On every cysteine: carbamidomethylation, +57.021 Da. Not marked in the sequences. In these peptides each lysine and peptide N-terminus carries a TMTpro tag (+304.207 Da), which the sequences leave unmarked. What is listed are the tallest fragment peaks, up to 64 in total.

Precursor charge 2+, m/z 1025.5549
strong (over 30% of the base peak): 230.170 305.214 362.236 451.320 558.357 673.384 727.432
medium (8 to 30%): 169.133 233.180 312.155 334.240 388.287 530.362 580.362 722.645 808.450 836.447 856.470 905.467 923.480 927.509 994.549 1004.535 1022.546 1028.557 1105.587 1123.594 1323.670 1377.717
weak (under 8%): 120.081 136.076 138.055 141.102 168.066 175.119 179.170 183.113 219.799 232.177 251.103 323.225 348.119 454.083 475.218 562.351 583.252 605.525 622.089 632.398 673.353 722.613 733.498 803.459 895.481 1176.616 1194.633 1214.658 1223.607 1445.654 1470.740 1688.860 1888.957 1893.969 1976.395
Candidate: GPVDYSVTAEFEK (0.99)
Mods: only the fixed ones; Molecular formula: C81[13C]14H146N16[15N]4O29; Monoisotopic mass: 2049.0916 Da; Precursor mass error: +1.8 ppm; Matched intensity: 78%; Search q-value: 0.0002; Observed mass: 2049.095 Da
Ions assigned:
| m/z | ion |
|---|---|
| 451.320 | y(1)+ +K |
| 580.362 | y(2)+ +E |
| 727.432 | y(3)+ +F |
| 856.470 | y(4)+ +E |
| 927.509 | y(5)+ +A |
| 1028.557 | y(6)+ +T |
| 1214.658 | y(8)+ +SV |
| 1377.717 | y(9)+ +Y |
| 1688.860 | y(12)+ +PVD |
| 362.236 | b(1)+ +G |
| 558.357 | b(3)+ +PV |
| 673.384 | b(4)+ +D |
| 836.447 | b(5)+ +Y |
| 923.480 | b(6)+ +S |
| 1022.546 | b(7)+ +V |
| 1123.594 | b(8)+ +T |
| 1194.633 | b(9)+ +A |
| 1323.670 | b(10)+ +E |
| 1470.740 | b(11)+ +F |
| 562.351 | y(2)-H2O+ |
| 905.467 | b(6)-H2O+ |
| 1004.535 | b(7)-H2O+ |
| 1105.587 | b(8)-H2O+ |
| 1176.616 | b(9)-H2O+ |
| 334.240 | a(1)+ |
| 530.362 | a(3)+ |
| 808.450 | a(5)+ |
| 895.481 | a(6)+ |
| 994.549 | a(7)+ |
| 251.103 | YS internal |
| 312.155 | PVD internal |
| 475.218 | PVDY internal |
| 120.081 | Imm-F |
| 136.076 | Imm-Y |
| 305.214 | intact tag |

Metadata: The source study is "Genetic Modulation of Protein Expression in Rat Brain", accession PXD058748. The sample was sourced from Rattus norvegicus. Recorded for this sample: material: whole brain. Proteins were cut into peptides with trypsin. Precursors were fragmented using HCD; instrument: Orbitrap Fusion.